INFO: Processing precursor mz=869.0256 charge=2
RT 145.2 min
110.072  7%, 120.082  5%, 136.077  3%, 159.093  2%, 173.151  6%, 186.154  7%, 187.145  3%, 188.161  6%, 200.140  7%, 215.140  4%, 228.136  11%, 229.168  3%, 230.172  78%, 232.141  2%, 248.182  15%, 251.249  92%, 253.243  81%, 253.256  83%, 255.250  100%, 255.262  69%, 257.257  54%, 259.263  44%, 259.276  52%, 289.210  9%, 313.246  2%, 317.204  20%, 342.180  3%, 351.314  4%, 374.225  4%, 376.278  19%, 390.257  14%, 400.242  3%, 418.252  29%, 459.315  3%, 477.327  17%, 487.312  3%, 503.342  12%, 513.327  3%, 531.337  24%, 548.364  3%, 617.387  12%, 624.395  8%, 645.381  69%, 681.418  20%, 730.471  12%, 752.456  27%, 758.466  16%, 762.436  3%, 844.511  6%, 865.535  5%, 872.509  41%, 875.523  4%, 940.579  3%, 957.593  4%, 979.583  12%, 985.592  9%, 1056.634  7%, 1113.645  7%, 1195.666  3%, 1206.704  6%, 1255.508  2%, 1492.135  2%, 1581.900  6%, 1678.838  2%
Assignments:
376.278,y1 +K(+229.16)
477.327,y2 +T
624.395,y3 +F
681.418,y4 +G
752.456,y5 +A
865.535,y6 +I
979.583,y7 +N
1206.704,y9 +NI
317.204,b1 +(+229.16)-S
418.252,b2 +T
531.337,b3 +L
645.381,b4 +N
758.466,b5 +I
872.509,b6 +N
985.592,b7 +I
1056.634,b8 +A
1113.645,b9 +G
459.315,y2-H2O
400.242,b2-H2O
513.327,b3-H2O
289.210,a1
390.257,a2
503.342,a3
617.387,a4
730.471,a5
844.511,a6
957.593,a7
342.180,internal-NIN
120.082,imm. F
230.172,cleaved tag
Best hit: (+229.16)-STLNINIAGFTK(+229.16)
Chance of being right: 99%
Next best: none in contention
Mods: a TMT 6/10/11-plex tag on the N-terminus and a TMT 6/10/11-plex tag on K12
Molecular formula: C73[13C]8H135N17[15N]2O22
Monoisotopic mass: 1736.0238 Da
Precursor mass error: +7.4 ppm
Explained intensity: 42%
Protein match: Vitellogenin domain-containing protein (MGAL_10B060088, A0A8B6F476)
Position in protein: 4083-4094
Protein's organism: Mytilus galloprovincialis

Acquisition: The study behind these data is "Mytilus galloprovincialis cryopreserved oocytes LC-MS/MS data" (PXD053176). Organism(s): Mytilus galloprovincialis. Conditions of this sample: material: oocytes; multiplexed conditions: seawater control, DMSO 1.5 M, ethylene glycol 1.5 M, each cryoprotectant with flash freezing or monitored slow freezing; fraction: 8. Peptides were generated by digestion with trypsin. The mass spectrometer used for acquisition was LTQ Orbitrap Elite.